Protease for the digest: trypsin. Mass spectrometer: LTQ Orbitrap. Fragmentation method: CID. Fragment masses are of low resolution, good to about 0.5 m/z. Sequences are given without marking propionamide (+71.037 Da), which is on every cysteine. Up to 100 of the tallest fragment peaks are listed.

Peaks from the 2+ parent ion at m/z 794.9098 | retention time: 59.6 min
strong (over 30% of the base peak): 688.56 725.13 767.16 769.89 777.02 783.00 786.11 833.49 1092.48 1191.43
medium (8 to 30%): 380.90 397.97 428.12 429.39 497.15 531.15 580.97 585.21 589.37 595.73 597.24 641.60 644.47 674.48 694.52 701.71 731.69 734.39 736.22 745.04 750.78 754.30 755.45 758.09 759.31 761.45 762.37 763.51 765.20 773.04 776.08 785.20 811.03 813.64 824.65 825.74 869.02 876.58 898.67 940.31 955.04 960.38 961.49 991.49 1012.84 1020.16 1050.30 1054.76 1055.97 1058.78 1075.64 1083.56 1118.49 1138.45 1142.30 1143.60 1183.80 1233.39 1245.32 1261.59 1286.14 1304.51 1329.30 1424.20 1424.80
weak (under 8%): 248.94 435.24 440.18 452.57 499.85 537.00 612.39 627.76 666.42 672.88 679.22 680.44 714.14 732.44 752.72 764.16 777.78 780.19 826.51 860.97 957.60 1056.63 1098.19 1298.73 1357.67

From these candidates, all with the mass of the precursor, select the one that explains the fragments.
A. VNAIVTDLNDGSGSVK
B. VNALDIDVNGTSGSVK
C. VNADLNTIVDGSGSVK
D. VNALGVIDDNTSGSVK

A, that is, VNAIVTDLNDGSGSVK.

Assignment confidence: confident
Fragment assignments:
b5	497.15
y14++	688.56
y8	763.51
prec-H2O++	786.11
y9	876.58
b9	940.31
y10	991.49
y11	1092.48
y12	1191.43
y13	1304.51
y14-H2O	1357.67
b15-H2O	1424.80